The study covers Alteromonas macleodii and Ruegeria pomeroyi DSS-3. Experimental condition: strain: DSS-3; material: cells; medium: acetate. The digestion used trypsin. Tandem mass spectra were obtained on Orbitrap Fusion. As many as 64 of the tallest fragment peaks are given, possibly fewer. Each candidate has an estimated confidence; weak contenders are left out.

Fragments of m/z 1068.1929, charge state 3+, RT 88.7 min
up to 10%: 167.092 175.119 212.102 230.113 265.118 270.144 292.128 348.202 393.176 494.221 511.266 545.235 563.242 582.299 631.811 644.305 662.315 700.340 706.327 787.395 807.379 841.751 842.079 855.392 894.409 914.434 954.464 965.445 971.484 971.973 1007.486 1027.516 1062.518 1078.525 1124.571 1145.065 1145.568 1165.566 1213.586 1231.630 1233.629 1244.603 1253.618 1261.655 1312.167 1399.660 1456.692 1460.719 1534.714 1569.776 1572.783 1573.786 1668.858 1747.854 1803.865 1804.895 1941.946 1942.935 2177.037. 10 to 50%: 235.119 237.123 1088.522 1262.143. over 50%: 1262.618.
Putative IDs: {"TYQTSVPHIYATGDVIGHPSLASTSMQQGR": "99%"}
Chemical formula: C138H216N40O46S
Mass error: +1.7 ppm
Cleavages seen: 19 of 29
Organism: Ruegeria pomeroyi
Neutral mass: 3201.557 Da
Assigned peaks: y_1 175.119, internal QT-H2O 212.102, internal QT 230.113, internal PH 235.119, a_2 237.123, b_2 265.118, internal YQ 292.128, internal PHI 348.202, b_3 393.176, b_4 494.221, internal PHIY 511.266, b_5-H2O 563.242, internal PHIYA 582.299, y_12(2+) 631.811, b_6-H2O 662.315, y_13(2+) 700.340, y_6 706.327, y_7 807.379, y_8 894.409, b_8 914.434, y_9 965.445, y_19(2+) 971.484, b_9 1027.516, p-NH3(3+) 1062.518, y_10 1078.525, y_21(2+) 1088.522, y_22(2+) 1145.065, y_11 1165.566, y_23(2+) 1213.586, b_11-NH3 1244.603, y_24-NH3(2+) 1253.618, y_12 1262.618, y_13 1399.660, y_14 1456.692, y_28-H2O(2+) 1460.719, b_14 1534.714, y_15 1569.776, y_16 1668.858, b_17 1803.865, y_19 1941.946, y_19 isotope 1942.935